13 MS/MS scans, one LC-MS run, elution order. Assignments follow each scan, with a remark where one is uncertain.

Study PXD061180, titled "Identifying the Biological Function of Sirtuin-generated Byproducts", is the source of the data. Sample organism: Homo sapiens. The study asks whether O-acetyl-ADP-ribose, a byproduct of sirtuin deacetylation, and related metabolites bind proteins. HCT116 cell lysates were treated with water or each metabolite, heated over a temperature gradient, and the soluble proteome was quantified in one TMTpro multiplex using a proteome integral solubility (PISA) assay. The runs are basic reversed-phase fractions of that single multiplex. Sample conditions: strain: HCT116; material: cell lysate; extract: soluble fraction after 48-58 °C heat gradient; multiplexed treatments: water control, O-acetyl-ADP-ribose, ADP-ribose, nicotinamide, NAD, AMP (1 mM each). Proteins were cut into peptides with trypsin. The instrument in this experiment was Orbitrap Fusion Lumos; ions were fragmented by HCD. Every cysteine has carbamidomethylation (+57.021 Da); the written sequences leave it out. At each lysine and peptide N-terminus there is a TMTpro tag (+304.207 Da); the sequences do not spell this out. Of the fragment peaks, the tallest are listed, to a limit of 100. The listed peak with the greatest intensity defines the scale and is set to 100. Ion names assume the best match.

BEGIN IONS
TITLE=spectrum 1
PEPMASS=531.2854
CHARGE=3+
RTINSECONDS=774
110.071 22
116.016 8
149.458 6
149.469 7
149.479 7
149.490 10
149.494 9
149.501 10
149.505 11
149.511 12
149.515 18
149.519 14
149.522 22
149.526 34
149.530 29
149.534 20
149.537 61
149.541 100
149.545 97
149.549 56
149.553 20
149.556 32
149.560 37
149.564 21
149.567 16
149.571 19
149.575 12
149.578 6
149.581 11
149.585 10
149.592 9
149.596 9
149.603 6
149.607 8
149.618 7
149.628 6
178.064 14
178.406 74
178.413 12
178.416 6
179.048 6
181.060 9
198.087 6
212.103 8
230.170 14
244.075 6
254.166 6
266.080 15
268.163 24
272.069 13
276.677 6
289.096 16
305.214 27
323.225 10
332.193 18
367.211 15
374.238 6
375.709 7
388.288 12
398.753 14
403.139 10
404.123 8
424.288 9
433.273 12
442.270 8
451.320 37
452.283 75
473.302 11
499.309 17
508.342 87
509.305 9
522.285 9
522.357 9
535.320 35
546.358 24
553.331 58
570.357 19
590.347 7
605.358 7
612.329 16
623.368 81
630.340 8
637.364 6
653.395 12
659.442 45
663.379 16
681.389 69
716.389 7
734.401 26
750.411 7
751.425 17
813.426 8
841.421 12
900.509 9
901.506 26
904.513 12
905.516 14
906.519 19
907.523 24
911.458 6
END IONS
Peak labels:
- 305.21: intact tag
- 404.12: internal-CQN[+0.9840]
- 424.29: a1
- 451.32: y1
- 452.28: b1
- 508.34: y2
- 535.32: b2-H2O
- 553.33: b2
- 605.36: y3-H2O
- 623.37: y3
- 653.40: a3
- 663.38: b3-H2O
- 681.39: b3
- 734.40: y4-NH3
- 751.43: y4
- 813.43: a4
- 841.42: b4
- 911.46: y5
Ranking:
- FTQCQN[+0.9840]GK, near certain
Error: +1.4 ppm | Cleavages seen: 7 of 7

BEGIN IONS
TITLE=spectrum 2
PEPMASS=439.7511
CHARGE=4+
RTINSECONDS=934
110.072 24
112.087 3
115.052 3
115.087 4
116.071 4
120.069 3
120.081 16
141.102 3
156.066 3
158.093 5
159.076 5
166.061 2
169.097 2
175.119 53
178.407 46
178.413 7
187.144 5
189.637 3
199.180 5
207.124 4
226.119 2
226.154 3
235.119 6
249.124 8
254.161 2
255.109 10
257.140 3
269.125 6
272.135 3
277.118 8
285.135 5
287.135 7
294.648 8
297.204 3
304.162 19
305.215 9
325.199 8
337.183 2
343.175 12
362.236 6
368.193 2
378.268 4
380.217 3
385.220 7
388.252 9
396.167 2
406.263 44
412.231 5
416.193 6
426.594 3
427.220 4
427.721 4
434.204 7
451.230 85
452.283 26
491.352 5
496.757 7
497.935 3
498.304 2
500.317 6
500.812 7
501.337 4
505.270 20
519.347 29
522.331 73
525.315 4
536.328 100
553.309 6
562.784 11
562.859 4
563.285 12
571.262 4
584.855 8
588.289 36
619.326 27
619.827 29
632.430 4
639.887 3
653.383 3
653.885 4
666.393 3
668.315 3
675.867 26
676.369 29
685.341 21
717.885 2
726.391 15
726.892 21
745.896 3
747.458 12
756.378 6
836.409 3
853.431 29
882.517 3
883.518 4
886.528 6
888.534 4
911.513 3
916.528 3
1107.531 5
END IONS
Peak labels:
- 110.07: H immonium
- 112.09: R-NH3 immonium
- 120.08: F immonium
- 141.10: internal-PA-CO
- 158.09: y1-NH3
- 169.10: internal-PA
- 175.12: y1
- 207.12: internal-PH-CO
- 226.12: y3²⁺
- 235.12: internal-PH
- 249.12: internal-FE-CO
- 254.16: internal-RP
- 257.14: internal-HF-CO
- 272.14: internal-DR
- 277.12: internal-FE
- 285.14: internal-HF
- 287.14: y2-NH3
- 294.65: y4²⁺
- 304.16: y2
- 305.22: intact tag
- 325.20: internal-RPA
- 337.18: y8³⁺
- 343.18: y5²⁺
- 378.27: a1
- 385.22: internal-IDR
- 406.26: b1
- 427.22: y7²⁺
- 427.72: y7²⁺ M+1
- 434.20: y3-NH3
- 451.23: y3
- 452.28: b5²⁺
- 491.35: a2
- 496.76: y8-NH3²⁺
- 498.30: internal-LIDR
- 500.81: b6²⁺
- 501.34: b2-H2O
- 505.27: y8²⁺
- 519.35: b2
- 536.33: b7²⁺
- 562.78: y9²⁺
- 563.29: y9²⁺ M+1
- 571.26: y4-NH3
- 584.86: b8²⁺
- 588.29: y4
- 619.33: y10²⁺
- 619.83: y10²⁺ M+1
- 632.43: b3
- 653.38: b9²⁺
- 653.89: b9²⁺ M+1
- 668.32: y5-NH3
- 675.87: y11²⁺
- 676.37: y11²⁺ M+1
- 685.34: y5
- 747.46: b4
- 756.38: y6
- 836.41: y7-NH3
- 853.43: y7
- 886.53: b5-NH3
- 1107.53: y9-NH3
Ranking:
- TLIDRPAPHFER, near certain
Error: +0.0 ppm | Cleavages seen: 11 of 11 | Peptide ends: one end was not made by the enzyme

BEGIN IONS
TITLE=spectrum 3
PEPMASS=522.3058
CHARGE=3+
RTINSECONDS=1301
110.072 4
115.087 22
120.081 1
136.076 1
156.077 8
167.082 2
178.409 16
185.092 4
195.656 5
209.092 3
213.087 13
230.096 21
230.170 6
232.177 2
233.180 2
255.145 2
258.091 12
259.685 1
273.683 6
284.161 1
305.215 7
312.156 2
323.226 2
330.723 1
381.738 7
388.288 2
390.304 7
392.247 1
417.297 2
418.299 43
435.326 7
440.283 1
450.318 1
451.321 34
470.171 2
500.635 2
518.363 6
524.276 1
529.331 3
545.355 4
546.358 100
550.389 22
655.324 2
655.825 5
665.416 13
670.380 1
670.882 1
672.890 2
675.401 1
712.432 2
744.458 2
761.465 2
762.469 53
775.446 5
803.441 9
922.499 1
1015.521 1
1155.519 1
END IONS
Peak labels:
- 185.09: internal-PD-CO
- 213.09: internal-PD
- 230.10: internal-PC-CO
- 258.09: internal-PC
- 305.22: intact tag
- 312.16: internal-PDV
- 381.74: y4²⁺
- 390.30: a1
- 418.30: b1
- 451.32: y1
- 470.17: internal-PCPD
- 518.36: a2
- 529.33: b2-NH3
- 546.36: b2
- 550.39: y2
- 665.42: y3
- 744.46: y4-H2O
- 762.47: y4
- 775.45: a4
- 803.44: b4
- 922.50: y5
- 1015.52: b6
Ranking:
- IQPCPDVK, near certain
Error: +1.0 ppm | Cleavages seen: 7 of 7 | Peptide ends: one end was not made by the enzyme

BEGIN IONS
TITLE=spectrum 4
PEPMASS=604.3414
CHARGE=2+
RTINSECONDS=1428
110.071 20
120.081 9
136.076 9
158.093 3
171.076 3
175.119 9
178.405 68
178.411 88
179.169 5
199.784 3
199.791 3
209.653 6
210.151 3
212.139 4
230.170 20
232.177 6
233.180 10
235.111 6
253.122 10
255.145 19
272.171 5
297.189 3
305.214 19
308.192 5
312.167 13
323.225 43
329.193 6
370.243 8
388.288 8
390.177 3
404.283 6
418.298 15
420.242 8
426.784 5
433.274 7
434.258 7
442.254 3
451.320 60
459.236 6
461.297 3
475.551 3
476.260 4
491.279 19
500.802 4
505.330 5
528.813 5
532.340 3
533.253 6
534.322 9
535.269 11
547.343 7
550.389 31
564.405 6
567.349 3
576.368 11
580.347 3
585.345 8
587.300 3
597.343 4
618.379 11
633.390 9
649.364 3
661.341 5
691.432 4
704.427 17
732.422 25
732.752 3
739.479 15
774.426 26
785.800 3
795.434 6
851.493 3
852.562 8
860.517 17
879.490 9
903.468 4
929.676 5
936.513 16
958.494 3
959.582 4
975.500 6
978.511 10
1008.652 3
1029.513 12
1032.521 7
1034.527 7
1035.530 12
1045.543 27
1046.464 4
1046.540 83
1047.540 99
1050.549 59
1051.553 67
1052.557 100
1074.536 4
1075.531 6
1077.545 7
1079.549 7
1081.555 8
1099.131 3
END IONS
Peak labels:
- 120.08: F immonium
- 158.09: y1-NH3
- 175.12: y1
- 255.15: y2-NH3
- 272.17: y2
- 305.21: intact tag
- 312.17: y3-NH3
- 329.19: y3
- 434.26: b1
- 459.24: y4-NH3
- 476.26: y4
- 547.34: b2
- 618.38: b3
- 661.34: y6
- 704.43: a4
- 732.42: b4
- 774.43: y7
- 851.49: a5
- 879.49: b5
- 936.51: b6
Ranking:
- ELANFGPR, very likely
Error: +0.1 ppm | Cleavages seen: 7 of 7 | Peptide ends: one end was not made by the enzyme

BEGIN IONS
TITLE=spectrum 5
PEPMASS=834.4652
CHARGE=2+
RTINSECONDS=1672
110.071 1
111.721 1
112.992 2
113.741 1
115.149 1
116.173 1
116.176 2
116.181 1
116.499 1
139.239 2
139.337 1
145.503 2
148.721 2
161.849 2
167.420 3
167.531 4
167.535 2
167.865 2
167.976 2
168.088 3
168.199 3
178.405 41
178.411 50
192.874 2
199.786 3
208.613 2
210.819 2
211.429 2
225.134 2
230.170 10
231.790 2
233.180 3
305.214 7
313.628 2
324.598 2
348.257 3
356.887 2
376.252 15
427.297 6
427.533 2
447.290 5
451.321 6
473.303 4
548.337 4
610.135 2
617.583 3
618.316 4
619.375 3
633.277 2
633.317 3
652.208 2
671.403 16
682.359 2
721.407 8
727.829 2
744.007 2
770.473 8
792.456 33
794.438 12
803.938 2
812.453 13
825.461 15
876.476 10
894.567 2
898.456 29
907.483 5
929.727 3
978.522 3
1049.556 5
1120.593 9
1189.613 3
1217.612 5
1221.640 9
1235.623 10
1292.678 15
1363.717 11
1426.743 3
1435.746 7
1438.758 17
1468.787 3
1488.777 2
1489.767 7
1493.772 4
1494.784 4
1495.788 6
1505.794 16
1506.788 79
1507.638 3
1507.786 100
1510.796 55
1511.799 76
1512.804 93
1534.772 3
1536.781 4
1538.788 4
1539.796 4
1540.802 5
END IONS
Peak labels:
- 305.21: intact tag
- 348.26: a1
- 376.25: b1
- 447.29: b2
- 451.32: y1
- 548.34: b3
- 619.38: b4
- 770.47: y4
- 825.46: prec-H2O²⁺
- 898.46: b7
- 907.48: y5
- 978.52: y6
- 1049.56: y7
- 1120.59: y8
- 1189.61: a10
- 1217.61: b10
- 1221.64: y9
- 1292.68: y10
Ranking:
- AATAAADFTAK + a sodium ion in place of a proton (+21.982 Da) (site open), toss-up

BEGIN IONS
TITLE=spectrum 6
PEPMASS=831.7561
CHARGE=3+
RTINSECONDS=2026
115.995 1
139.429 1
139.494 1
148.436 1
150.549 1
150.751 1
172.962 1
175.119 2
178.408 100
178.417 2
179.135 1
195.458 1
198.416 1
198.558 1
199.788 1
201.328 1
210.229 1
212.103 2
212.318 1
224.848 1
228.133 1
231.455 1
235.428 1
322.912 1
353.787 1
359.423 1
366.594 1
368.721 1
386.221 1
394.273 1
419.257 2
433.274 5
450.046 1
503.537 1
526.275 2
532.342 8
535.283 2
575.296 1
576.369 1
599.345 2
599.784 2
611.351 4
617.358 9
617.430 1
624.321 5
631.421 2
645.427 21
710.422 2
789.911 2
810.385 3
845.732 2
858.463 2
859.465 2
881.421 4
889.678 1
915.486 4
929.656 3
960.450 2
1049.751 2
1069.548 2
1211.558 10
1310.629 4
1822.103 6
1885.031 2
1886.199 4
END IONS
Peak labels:
- 175.12: y1
- 433.27: b2
- 599.35: b4-H2O
- 617.36: b4
- 624.32: y6
- 810.39: y8
- 858.46: b7
- 859.47: b7 M+1
- 881.42: y9
- 915.49: b8
- 1211.56: y12
- 1310.63: y13
Ranking:
- GAPSPGSGPGLVGCLAGEPAGSHR with an M+1 precursor, very likely
Cleavages seen: 10 of 23

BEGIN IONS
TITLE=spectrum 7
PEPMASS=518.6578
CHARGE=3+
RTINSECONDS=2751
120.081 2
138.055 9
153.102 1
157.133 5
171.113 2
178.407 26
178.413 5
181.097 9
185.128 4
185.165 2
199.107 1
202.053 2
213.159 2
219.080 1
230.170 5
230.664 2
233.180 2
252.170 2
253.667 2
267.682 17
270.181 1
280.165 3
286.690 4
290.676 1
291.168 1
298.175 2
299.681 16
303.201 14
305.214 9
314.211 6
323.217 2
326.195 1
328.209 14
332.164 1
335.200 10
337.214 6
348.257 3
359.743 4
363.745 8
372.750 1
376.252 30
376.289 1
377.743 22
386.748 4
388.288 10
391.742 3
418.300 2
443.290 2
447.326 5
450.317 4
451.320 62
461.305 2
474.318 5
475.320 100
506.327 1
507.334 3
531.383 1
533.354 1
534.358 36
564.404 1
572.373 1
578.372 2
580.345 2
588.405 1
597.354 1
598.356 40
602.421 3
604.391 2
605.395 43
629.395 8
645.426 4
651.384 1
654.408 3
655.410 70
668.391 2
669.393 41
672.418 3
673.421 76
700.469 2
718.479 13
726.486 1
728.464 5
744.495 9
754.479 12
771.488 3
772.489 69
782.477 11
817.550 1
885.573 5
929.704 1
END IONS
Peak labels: no ion series assigned
Ranking: no peptide assigned

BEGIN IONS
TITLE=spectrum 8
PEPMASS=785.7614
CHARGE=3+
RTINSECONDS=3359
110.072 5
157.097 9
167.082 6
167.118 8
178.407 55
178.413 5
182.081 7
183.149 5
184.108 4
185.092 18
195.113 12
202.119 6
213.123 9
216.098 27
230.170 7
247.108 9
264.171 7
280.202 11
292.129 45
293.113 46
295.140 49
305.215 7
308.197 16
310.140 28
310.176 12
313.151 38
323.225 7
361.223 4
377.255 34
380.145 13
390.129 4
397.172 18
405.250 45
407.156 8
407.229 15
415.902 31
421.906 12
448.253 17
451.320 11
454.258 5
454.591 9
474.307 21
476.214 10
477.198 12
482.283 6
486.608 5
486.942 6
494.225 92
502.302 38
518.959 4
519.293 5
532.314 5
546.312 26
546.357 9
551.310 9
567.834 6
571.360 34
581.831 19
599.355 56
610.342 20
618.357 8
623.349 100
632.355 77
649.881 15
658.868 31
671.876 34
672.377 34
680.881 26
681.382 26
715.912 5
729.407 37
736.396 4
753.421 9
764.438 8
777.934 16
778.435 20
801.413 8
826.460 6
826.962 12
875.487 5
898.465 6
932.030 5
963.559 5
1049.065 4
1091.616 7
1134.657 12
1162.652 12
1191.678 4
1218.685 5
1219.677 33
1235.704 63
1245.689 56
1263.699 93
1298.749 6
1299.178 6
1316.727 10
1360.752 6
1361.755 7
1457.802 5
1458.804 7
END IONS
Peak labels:
- 157.10: internal-PS-CO
- 167.08: internal-PS-H2O
- 167.12: internal-PP-CO
- 182.08: y1
- 185.09: internal-PS
- 195.11: internal-PP
- 216.10: internal-SQ
- 292.13: y2-H2O
- 293.11: y2-NH3
- 295.14: internal-PSQ-H2O
- 305.22: intact tag
- 308.20: internal-PPL
- 310.14: y2
- 313.15: internal-PSQ
- 380.15: y3-NH3
- 397.17: y3
- 405.25: internal-PPPL
- 476.21: y4-H2O
- 477.20: y4-NH3
- 482.28: b5²⁺
- 494.23: y4
- 502.30: internal-PPPPL
- 546.31: b6²⁺
- 581.83: b7²⁺
- 599.36: internal-PPPPPL
- 623.35: b8-H2O²⁺
- 632.36: b8²⁺
- 671.88: b9-H2O²⁺
- 672.38: b9-H2O²⁺ M+1
- 680.88: b9²⁺
- 681.38: b9²⁺ M+1
- 729.41: b10²⁺
- 736.40: b3-NH3
- 753.42: b3
- 777.93: b11²⁺
- 778.44: b11²⁺ M+1
- 801.41: y7
- 826.46: b12²⁺
- 898.47: y8
- 963.56: b5
- 1091.62: b6
- 1134.66: a7
- 1162.65: b7
- 1235.70: a8
- 1245.69: b8-H2O
- 1263.70: b8
- 1360.75: b9
- 1361.76: b9 M+1
- 1457.80: b10
- 1458.80: b10 M+1
Ranking:
- RYEPIQATPPPPPLPSQY, near certain
Error: +1.2 ppm | Cleavages seen: 13 of 17 | Peptide ends: one end was not made by the enzyme

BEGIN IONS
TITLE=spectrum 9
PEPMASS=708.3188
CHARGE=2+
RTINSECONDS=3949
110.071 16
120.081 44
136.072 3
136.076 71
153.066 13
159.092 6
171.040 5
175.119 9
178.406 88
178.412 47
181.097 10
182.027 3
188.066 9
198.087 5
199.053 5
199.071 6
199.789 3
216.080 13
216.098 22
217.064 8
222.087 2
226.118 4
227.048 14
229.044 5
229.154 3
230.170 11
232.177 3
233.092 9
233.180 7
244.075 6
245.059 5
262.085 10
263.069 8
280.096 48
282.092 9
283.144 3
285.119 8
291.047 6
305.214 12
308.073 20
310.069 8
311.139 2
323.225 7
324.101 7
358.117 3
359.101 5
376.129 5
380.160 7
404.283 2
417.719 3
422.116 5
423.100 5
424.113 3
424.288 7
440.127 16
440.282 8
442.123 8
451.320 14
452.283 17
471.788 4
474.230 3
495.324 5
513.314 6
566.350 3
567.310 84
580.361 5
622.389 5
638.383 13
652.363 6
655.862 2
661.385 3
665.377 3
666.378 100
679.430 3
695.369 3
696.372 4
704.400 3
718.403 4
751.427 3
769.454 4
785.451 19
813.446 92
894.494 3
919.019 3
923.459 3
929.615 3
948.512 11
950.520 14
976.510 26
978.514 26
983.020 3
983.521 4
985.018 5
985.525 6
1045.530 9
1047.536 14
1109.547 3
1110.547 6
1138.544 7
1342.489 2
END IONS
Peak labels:
- 120.08: F immonium
- 136.08: Y immonium
- 216.10: y2-CH4SO
- 262.09: y2-H2O
- 263.07: y2-NH3
- 280.10: y2
- 283.14: internal-FY-CO
- 305.21: intact tag
- 308.07: internal-CM[+15.9949]
- 311.14: internal-FY
- 324.10: internal-YC
- 376.13: y3-CH4SO
- 422.12: y3-H2O
- 423.10: y3-NH3
- 424.29: a1
- 440.13: y3
- 452.28: b1
- 567.31: b2
- 638.38: a3
- 666.38: b3
- 785.45: a4
- 813.45: b4
- 948.51: a5
- 976.51: b5
Ranking:
- FDVFYCM[+15.9949]N, near certain
Error: +0.6 ppm | Cleavages seen: 6 of 7 | Peptide ends: one end was not made by the enzyme

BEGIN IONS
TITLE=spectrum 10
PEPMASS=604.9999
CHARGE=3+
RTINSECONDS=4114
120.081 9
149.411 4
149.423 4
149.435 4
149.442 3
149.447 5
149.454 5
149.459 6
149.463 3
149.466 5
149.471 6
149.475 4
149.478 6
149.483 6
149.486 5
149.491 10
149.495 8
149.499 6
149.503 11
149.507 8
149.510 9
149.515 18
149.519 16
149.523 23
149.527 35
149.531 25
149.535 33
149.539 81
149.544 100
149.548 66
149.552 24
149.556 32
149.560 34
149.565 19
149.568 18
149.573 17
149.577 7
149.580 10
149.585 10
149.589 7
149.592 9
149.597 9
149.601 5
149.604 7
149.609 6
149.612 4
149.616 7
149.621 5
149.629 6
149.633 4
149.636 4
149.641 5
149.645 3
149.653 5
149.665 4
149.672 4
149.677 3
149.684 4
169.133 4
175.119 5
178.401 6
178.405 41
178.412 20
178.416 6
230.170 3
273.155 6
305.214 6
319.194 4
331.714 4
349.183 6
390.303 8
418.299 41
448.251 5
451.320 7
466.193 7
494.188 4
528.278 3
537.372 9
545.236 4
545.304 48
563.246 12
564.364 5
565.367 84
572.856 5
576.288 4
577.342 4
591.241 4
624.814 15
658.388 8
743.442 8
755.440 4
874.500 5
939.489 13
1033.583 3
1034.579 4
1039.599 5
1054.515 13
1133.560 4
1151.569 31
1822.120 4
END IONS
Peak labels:
- 120.08: F immonium
- 175.12: y1
- 273.16: y5²⁺
- 305.21: intact tag
- 349.18: y3
- 390.30: a1
- 418.30: b1
- 448.25: y4
- 494.19: internal-PPDD[-18.0106]S
- 528.28: y5-NH3
- 537.37: a2
- 545.30: y5
- 565.37: b2
- 576.29: y11²⁺
- 591.24: internal-PPDD[-18.0106]SP
- 624.81: y12²⁺
- 658.39: y6
- 755.44: y7
- 874.50: b5
- 939.49: y9
- 1054.52: y10
- 1133.56: y11-H2O
- 1151.57: y11
Ranking:
- LFPPDD[-18.0106]SPLPVSSR, toss-up
- LFPPDDS[-18.0106]PLPVSSR, long shot
Same sequence; the site is what is uncertain.

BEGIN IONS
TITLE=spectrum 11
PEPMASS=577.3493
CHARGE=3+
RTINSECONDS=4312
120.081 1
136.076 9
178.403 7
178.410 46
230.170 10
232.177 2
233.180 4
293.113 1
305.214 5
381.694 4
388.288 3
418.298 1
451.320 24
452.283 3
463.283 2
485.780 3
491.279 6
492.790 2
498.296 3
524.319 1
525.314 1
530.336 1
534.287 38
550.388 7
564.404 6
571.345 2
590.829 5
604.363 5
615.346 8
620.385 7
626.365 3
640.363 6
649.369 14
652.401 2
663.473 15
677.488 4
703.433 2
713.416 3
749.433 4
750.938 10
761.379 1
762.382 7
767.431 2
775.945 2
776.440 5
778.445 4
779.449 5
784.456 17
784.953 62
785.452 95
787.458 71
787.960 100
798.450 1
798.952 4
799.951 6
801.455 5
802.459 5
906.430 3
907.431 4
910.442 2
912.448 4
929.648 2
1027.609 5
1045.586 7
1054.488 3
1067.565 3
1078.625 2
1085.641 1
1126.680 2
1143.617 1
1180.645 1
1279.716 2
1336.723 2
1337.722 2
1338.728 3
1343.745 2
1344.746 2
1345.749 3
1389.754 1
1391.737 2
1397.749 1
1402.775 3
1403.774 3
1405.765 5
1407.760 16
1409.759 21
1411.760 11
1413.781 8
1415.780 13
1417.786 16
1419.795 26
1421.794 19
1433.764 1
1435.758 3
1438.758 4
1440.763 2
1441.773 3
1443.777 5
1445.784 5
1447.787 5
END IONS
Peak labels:
- 305.21: intact tag
- 451.32: y1
- 463.28: a2
- 491.28: b2
- 550.39: y2
- 571.35: prec-H2O³⁺
- 604.36: b3
- 620.39: y9²⁺
- 663.47: y3
- 703.43: b4
- 1027.61: y7
- 1067.57: b8
- 1126.68: y8
- 1180.65: b9
- 1279.72: b10
Ranking:
- GELVGGLDIVK, carrying a sodium ion in place of a proton (+21.982 Da) at an undetermined site, toss-up

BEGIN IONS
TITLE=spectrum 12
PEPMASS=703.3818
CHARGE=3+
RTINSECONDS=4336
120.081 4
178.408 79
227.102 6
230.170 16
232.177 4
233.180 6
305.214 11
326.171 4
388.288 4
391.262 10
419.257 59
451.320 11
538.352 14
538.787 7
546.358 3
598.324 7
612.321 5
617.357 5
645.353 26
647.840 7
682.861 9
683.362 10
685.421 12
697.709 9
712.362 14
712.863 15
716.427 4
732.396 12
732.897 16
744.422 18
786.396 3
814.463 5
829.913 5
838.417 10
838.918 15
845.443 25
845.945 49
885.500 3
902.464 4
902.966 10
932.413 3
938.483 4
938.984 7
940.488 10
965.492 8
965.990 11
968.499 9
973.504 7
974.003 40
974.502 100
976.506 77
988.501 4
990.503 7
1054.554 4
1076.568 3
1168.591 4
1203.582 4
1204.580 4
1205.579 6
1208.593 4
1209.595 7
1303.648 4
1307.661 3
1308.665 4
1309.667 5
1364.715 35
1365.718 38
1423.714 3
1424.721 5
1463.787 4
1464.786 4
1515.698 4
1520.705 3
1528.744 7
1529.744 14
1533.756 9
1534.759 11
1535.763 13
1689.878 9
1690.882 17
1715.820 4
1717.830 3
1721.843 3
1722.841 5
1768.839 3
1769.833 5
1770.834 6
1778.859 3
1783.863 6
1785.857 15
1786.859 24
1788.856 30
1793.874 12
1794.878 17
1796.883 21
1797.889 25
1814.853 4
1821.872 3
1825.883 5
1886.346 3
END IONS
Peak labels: no ion series assigned
Ranking: unidentified

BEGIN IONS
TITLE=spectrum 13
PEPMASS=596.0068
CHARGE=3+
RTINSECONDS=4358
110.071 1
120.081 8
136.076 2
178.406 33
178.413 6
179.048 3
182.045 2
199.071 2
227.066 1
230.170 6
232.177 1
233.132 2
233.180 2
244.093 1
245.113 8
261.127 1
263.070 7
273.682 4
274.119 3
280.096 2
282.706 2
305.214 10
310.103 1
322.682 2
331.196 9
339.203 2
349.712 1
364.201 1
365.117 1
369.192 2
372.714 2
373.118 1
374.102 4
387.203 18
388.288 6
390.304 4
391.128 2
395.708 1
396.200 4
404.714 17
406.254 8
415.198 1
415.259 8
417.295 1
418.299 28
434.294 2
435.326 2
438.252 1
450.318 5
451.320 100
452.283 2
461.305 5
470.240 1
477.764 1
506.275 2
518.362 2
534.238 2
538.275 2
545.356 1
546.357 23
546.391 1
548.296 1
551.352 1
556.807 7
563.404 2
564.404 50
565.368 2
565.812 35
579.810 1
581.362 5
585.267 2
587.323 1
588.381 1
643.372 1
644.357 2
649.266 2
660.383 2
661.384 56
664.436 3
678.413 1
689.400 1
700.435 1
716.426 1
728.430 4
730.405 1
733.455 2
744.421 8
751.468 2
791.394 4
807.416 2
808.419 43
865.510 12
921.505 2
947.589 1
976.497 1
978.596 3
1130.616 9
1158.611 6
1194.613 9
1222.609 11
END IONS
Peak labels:
- 120.08: F immonium
- 233.13: internal-M[+15.9949]L-CO
- 244.09: internal-QD
- 261.13: internal-M[+15.9949]L
- 263.07: internal-DM[+15.9949]
- 282.71: y2²⁺
- 305.21: intact tag
- 390.30: a1
- 391.13: internal-QDM[+15.9949]
- 415.20: internal-LD[-18.0106]GF
- 418.30: b1
- 434.29: y1-NH3
- 451.32: y1
- 518.36: a2
- 546.36: b2
- 546.39: y2-H2O
- 564.40: y2
- 643.37: b3-H2O
- 644.36: b3-NH3
- 661.38: b3
- 744.42: b4-CH4SO
- 751.47: y4-NH3
- 791.39: b4-NH3
- 808.42: b4
- 865.51: y5
- 921.51: b5
- 978.60: y6
- 1158.61: b8-CH4SO
- 1194.61: a8
- 1222.61: b8
Ranking:
- LQDM[+15.9949]LD[-18.0106]GFIK, very likely
Error: -0.3 ppm | Cleavages seen: 7 of 9